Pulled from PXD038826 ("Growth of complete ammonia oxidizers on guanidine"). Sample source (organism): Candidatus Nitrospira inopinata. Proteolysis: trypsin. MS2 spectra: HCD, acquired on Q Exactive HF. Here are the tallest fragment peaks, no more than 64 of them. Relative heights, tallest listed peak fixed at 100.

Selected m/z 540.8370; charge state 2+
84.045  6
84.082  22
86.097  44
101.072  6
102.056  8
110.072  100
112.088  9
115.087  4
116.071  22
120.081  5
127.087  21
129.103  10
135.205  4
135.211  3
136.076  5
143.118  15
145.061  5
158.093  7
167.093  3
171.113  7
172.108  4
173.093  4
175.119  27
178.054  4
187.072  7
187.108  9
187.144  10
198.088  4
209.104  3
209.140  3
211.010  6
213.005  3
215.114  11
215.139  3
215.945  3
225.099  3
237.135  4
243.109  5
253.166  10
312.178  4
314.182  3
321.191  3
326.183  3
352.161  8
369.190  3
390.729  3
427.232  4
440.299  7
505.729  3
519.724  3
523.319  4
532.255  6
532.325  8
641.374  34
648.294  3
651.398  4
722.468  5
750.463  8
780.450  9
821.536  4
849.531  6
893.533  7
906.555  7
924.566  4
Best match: GIIRPNVVGR (prob. 99%)
Theoretical neutral mass: 1079.6564 Da | Mass error: +2.9 ppm | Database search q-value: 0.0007 | Protein: Putative Surface antigen D15 (NITINOP_1575, A0A0S4KVN6) | Measured neutral mass: 1079.659 Da | Stretches of unproven order: G1-I2, I3-R4, P5-N6
Peak assignments: 86.10 -> immonium L/I | 112.09 -> immonium R-NH3 | 143.12 -> a2 | 158.09 -> y1-NH3 | 171.11 -> b2 | 175.12 -> y1 | 215.11 -> y2-NH3 | 314.18 -> y3-NH3 | 321.19 -> y6 2+ | 390.73 -> y7-NH3 2+ | 440.30 -> b4 | 532.33 -> p-NH3 2+ | 641.37 -> y6 | 651.40 -> b6 | 722.47 -> a7 | 750.46 -> b7 | 780.45 -> y7-NH3 | 821.54 -> a8 | 849.53 -> b8 | 893.53 -> y8-NH3 | 906.56 -> b9